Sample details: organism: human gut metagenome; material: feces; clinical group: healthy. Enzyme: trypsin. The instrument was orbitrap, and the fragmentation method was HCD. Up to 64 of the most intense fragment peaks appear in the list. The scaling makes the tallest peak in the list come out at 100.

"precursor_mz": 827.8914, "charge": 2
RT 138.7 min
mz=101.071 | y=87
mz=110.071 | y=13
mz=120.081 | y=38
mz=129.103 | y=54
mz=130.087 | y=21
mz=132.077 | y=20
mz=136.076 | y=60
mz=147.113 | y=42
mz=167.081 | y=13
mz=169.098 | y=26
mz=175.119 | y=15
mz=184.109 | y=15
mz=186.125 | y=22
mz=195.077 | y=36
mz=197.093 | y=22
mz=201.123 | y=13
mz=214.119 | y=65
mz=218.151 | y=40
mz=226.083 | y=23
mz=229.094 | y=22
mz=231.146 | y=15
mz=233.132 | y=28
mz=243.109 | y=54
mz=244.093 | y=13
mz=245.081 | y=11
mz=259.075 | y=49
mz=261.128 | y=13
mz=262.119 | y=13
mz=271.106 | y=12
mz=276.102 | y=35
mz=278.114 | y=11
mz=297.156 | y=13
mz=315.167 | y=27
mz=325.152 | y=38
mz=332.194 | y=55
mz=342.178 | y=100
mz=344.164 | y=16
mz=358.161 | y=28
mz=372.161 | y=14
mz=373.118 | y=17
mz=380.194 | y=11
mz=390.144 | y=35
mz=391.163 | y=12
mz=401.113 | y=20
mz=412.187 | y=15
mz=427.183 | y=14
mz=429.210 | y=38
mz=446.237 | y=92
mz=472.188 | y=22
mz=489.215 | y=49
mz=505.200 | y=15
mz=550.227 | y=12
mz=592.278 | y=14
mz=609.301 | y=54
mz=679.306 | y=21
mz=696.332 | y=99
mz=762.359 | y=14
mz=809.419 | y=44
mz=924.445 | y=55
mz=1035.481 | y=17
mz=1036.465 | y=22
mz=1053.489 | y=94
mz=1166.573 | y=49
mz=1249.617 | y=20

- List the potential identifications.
  VNQM[Oxidation]IEDISYNNAK
Confidence: 99%
Alternatives: n/a

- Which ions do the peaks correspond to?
  imm Q 101.071, y1-H2O 129.103, y1-NH3 130.087, imm Y 136.076, y1 147.113, a2 186.125, b2-NH3 197.093, y2-NH3 201.123, b2 214.119, y2 218.151, internal NN 229.094, internal M[Oxidation]I-CO 233.132, internal NQ 243.109, internal M[Oxidation]I 261.128, internal QM[Oxidation] 276.102, internal YN 278.114, y3-NH3 315.167, b3-NH3 325.152, y3 332.194, b3 342.178, internal IED 358.161, internal NQM[Oxidation] 390.144, y4-NH3 429.210, y4 446.237, b4-NH3 472.188, b4 489.215, internal M[Oxidation]IED 505.200, y5-NH3 592.278, y5 609.301, y6-NH3 679.306, y6 696.332, y7 809.419, y8 924.445, y9-H2O 1035.481, y9-NH3 1036.465, y9 1053.489, y10 1166.573, y11-CH4SO 1249.617

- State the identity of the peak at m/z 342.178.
  m/z: 342.178 | Ion: b3 | Description: the first 3 residues (VNQ), charge 1+